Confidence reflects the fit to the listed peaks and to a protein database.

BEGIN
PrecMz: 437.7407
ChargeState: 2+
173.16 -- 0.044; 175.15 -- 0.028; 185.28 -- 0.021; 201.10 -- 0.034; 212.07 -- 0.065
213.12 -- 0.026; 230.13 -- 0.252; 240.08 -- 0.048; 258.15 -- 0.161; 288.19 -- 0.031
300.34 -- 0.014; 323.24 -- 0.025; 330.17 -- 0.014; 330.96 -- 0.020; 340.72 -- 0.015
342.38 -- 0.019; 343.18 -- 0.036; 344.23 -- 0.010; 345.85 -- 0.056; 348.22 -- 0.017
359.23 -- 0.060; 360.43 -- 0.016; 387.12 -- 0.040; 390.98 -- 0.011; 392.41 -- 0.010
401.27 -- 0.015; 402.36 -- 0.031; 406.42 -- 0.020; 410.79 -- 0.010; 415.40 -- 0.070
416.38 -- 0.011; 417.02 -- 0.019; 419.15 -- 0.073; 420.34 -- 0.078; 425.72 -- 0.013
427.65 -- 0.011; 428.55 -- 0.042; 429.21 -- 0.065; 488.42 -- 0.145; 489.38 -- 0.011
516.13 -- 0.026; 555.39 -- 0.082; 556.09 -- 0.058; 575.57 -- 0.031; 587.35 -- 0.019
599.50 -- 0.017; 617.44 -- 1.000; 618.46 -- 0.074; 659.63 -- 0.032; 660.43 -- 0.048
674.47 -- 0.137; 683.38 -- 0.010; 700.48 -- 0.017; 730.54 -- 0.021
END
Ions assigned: 175.15 [y1], 230.13 [a2], 240.08 [b2-H2O], 258.15 [b2], 288.19 [y2], 387.12 [b3], 488.42 [y4], 489.38 [y4 13C], 516.13 [b4], 617.44 [y5], 618.46 [y5 13C], 730.54 [y6]
What it could be: {"(cam)-SLEEALR": "probable"}
PTMs: carbamidomethylation on the N-terminus; Matched intensity: 56%; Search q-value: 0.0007; Residues whose order the peaks leave open: none

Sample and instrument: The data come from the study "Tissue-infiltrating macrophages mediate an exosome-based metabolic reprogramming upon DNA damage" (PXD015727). The sample was sourced from Mus musculus. Sample details: run type: fraction series; material: bone marrow-derived macrophage conditioned medium; medium: serum-free medium; time: 24 hours culture; extract: SDS-PAGE gel slices, in-gel trypsin digest. Proteins were cut into peptides with trypsin. Mass spectrometer used: LTQ Orbitrap. Expect fragment mass errors of up to 0.5 m/z.